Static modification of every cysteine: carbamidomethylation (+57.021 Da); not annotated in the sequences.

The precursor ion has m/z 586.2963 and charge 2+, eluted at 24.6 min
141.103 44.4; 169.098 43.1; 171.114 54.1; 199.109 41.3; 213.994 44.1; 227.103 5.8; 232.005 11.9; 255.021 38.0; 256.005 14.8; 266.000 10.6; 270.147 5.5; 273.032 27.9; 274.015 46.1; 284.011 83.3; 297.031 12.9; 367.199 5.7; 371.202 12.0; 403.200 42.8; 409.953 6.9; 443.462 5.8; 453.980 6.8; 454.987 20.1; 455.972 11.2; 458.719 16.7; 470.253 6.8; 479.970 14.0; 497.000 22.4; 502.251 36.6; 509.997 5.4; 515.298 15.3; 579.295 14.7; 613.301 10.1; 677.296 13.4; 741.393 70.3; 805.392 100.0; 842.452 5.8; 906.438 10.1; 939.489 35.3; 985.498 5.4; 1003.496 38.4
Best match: PAPTPEM(+15.99)REK 90%
Bonds covered: 4 of 9 | Source protein: Insulin-like 3 (INSL3, P51460) | Position in protein: 23-32 | Protein's organism: Homo sapiens | Precursor neutral mass: 1170.578 Da
Ion assignments: 579.295 (y4); 805.392 (y6); 403.200 (y6^2); 906.438 (y7); 1003.496 (y8); 502.251 (y8^2); 169.098 (b2); 367.199 (b4); 515.298 (y4-CH4SO); 741.393 (y6-CH4SO); 371.202 (y6-CH4SO^2); 939.489 (y8-CH4SO); 470.253 (y8-CH4SO^2); 141.103 (a2); 270.147 (int. APT)

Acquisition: Taxonomy: Homo sapiens. These are HCD spectra.